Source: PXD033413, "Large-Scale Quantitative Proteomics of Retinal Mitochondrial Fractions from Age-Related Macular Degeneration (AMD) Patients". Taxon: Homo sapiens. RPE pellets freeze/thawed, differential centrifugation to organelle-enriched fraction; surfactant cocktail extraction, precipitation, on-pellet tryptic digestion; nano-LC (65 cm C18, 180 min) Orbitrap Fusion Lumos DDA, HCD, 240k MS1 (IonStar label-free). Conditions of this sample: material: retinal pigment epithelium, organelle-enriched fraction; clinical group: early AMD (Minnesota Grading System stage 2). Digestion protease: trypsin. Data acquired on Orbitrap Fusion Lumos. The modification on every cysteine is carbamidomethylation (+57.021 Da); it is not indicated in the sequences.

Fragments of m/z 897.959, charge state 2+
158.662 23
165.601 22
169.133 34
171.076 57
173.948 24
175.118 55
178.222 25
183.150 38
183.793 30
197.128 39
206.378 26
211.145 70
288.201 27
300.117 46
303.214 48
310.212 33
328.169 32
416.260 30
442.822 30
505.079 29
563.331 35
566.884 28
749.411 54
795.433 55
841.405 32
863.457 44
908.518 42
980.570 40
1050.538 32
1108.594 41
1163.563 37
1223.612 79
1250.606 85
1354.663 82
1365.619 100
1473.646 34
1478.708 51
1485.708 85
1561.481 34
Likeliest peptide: LPVMMDEALSYLEKR
ID confidence: very high
Molecular formula: C79H131N19O24S2 | Theoretical neutral mass: 1793.9056 Da | Backbone bonds with an ion: 10 of 14 | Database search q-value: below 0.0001 | Organism: Homo sapiens | Observed mass: 1793.903 Da | Order not shown by the fragments: E7-A8, S10-E13
Peak assignments:
y12: 1485.708
y11: 1354.663
y10: 1223.612
b2: 211.145
y6: 795.433
y1: 175.118
y2: 303.214
y7: 908.518
y9: 1108.594
a2: 183.150
b3: 310.212
y14++: 841.405
int(PVM): 328.169